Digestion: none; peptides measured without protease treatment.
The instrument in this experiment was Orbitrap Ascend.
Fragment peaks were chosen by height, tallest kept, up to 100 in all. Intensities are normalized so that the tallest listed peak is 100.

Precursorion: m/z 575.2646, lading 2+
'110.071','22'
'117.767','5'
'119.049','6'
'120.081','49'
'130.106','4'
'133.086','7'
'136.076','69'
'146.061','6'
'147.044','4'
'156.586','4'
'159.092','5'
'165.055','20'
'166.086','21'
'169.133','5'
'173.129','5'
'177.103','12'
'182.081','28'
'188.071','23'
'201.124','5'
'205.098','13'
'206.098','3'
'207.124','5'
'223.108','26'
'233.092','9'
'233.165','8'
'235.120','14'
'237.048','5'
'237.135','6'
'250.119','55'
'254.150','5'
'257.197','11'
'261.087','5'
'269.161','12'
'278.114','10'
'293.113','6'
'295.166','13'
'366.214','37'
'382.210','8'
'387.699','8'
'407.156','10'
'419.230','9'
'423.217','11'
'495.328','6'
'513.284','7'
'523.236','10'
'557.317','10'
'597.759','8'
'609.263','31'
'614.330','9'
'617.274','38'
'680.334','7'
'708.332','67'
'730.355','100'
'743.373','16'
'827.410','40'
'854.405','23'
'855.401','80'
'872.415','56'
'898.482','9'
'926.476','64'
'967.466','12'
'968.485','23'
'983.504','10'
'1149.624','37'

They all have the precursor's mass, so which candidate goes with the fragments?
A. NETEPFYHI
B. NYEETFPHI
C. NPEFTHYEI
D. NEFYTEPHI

NYEETFPHI, candidate B. For the b and y ions, the match counts are 1 for A, 8 for B, 0 for C and 2 for D.

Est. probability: 0.99
Fragment assignments: imm. H at 110.071 | imm. F at 120.081 | imm. Y at 136.076 | a2 at 250.119 | b2-17 at 261.087 | y2 at 269.161 | b2 at 278.114 | y3 at 366.214 | b3 at 407.156 | y4 at 513.284 | y5 at 614.330 | y6 at 743.373 | y7-18 at 854.405 | y7 at 872.415